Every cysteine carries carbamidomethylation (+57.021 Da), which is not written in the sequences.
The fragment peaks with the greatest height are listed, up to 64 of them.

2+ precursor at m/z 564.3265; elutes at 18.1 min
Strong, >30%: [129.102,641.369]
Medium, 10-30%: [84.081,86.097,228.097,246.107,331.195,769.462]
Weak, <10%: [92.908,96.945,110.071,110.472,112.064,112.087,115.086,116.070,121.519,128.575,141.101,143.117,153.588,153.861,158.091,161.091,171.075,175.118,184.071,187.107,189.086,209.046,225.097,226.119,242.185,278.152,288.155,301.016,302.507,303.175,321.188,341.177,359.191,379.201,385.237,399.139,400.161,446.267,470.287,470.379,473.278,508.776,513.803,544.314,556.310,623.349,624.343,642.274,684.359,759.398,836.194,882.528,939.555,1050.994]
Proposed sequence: TSGLKPAGLGAR
Match confidence: 99%
Mods: none
Formula: C48H86N16O15
Theoretical neutral mass: 1126.6459 Da
Precursor mass error: -6.6 ppm
Backbone bonds with an ion: 9 of 11
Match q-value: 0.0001
Organism: Nitrospira moscoviensis
Stretches of unproven order: G8-L9, G10-A11
Ion assignments: 84.081 (Imm-K-NH3), 86.097 (Imm-L/I), 112.087 (Imm-R-NH3), 158.091 (y1-NH3), 161.091 (a2), 171.075 (b2-H2O), 175.118 (y1), 189.086 (b2), 226.119 (internal-PAG), 228.097 (b3-H2O), 242.185 (internal-LK), 246.107 (b3), 303.175 (y3), 321.188 (y7++), 331.195 (a4), 341.177 (b4-H2O), 359.191 (b4), 385.237 (y8++), 470.287 (y10++), 473.278 (y5), 513.803 (y11++), 544.314 (y6), 624.343 (y7-NH3), 641.369 (y7), 769.462 (y8)

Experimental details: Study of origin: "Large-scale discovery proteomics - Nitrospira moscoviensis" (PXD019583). Sample species: Nitrospira moscoviensis. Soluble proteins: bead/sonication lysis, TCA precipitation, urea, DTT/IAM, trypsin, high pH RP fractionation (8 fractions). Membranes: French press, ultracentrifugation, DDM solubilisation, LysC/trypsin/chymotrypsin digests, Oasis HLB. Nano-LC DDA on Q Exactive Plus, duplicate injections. Conditions of this sample: run type: fraction series; strain: M-1; genome: NZ_CP011801.1; material: cells; medium: NOB mineral salts medium with nitrite; setting: membrane bioreactor, steady state; extract: soluble protein fraction, high pH reversed-phase fractionated; fraction: high pH fraction 4. The protease here was trypsin.